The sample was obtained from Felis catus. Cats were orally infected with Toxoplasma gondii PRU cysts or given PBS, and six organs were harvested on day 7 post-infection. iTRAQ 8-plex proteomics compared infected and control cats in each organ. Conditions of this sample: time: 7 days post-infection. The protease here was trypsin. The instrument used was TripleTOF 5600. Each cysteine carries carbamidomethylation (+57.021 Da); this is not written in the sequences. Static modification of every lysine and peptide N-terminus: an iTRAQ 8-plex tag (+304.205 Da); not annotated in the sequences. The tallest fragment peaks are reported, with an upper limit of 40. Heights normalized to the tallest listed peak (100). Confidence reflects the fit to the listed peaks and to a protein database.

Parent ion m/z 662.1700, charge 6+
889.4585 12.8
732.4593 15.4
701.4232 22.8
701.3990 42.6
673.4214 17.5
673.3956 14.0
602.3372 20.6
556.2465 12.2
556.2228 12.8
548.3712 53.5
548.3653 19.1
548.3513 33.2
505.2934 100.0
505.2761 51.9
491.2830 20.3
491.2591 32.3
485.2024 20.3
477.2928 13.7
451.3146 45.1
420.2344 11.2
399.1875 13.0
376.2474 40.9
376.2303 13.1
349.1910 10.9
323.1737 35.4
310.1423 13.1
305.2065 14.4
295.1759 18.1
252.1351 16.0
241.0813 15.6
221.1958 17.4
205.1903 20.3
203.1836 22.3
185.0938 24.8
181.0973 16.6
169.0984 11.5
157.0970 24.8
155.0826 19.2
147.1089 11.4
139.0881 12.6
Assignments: b2 at 505.2934 | y2 at 548.3712 | y1 at 451.3146 | b1 at 376.2474 | internal PGPA at 323.1737 | internal PGPAPA at 491.2591 | b4 at 701.4232 | b3 at 602.3372 | internal PGGSGE at 485.2024 | a4 at 673.4214 | internal PGP at 252.1351 | y4 at 732.4593 | a2 at 477.2928 | internal APTE at 399.1875
Peptide call: AEPVPGPAPAPTEAPGGSGEALTSTTEEEGGSPSPK
How sure: 60%
Other candidates: none in contention
Measured neutral mass: 3966.976 Da